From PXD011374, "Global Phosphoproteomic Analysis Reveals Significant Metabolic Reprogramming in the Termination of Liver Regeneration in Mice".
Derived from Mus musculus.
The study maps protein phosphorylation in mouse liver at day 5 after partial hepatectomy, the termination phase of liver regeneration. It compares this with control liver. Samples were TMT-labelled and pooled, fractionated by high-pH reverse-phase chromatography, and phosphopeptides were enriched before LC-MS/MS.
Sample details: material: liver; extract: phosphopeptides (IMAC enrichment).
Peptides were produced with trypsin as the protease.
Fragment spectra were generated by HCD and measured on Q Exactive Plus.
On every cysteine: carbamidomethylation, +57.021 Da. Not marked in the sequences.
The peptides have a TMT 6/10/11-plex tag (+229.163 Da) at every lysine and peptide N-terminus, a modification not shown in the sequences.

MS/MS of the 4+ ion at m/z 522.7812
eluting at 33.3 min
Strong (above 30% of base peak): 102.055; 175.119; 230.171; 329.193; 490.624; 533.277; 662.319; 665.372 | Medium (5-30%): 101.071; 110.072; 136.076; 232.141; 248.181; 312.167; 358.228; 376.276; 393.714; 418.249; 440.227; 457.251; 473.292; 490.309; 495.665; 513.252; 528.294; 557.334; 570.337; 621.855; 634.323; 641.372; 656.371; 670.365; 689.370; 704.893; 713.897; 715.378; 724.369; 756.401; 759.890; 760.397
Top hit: STDEPSEKDALQPGR
Chance of being right: 99%
Formula: C82[13C]8H148N22[15N]2O32; Monoisotopic mass: 2087.0901 Da; Bond coverage: 13 of 14; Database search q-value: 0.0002; Organism: Mus musculus; Residues whose order the peaks leave open: S1-T2
Peak identities: 533.28 [b3] | 662.32 [b4] | 329.19 [y3] | 230.17 [whole tag] | 665.37 [y10^2] | 102.06 [imm(E)] | 175.12 [y1] | 713.90 [y11^2] | 570.34 [y5] | 724.37 [b9^2] | 457.25 [y4] | 557.33 [y8^2] | 621.86 [y9^2] | 634.32 [a4] | 641.37 [y6] | 760.40 [b10^2 iso1] | 312.17 [y3-NH3] | 759.89 [b10^2] | 101.07 [imm(Q)] | 756.40 [y7] | 440.23 [y4-NH3] | 689.37 [int SEKD] | 418.25 [b2] | 232.14 [y2] | 656.37 [y10-H2O^2] | 704.89 [y11-H2O^2] | 473.29 [int KD]